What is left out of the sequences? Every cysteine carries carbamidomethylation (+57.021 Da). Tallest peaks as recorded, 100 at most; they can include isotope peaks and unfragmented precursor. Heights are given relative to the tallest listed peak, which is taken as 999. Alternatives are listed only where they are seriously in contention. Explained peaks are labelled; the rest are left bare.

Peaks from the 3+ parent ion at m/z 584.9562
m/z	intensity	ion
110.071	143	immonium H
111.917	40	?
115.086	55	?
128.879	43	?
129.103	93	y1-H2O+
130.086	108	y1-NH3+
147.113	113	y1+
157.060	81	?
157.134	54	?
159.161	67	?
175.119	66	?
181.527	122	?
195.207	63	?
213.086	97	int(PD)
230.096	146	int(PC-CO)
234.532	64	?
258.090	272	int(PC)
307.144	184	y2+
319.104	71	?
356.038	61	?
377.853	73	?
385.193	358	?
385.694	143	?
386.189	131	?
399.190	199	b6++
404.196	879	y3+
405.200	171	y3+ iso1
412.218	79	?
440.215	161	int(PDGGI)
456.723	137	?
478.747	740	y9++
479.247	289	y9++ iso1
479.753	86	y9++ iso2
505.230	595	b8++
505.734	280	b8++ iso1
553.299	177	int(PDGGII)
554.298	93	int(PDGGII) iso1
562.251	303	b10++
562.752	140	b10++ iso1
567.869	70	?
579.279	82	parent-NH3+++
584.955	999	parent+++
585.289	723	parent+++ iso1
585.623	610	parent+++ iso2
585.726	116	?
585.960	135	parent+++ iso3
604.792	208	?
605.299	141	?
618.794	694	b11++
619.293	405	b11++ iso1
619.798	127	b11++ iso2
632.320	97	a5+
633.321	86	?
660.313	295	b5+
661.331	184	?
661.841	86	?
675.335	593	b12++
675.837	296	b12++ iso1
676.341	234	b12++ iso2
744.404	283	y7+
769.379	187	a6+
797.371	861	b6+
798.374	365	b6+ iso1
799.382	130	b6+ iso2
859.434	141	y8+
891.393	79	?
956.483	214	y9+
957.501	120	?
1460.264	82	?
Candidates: {"TRECLHPDGGIIPCK": 0.99}
PTMs: only the fixed ones
Formula: C73H121N23O23S2
Theoretical neutral mass: 1751.8447 Da
Mass error: +1.2 ppm
Cleavages seen: 9 of 14
Observed mass: 1751.847 Da
Order not shown by the fragments: T1-L5

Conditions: In terms of species, the sample is from Lepeophtheirus salmonis. Sample details: material: cement (egg string material); time: adult female; extract: SDS-PAGE gel band at 100 kDa. Proteolysis was carried out with trypsin. Tandem mass spectra were obtained on Orbitrap Eclipse by means of HCD fragmentation.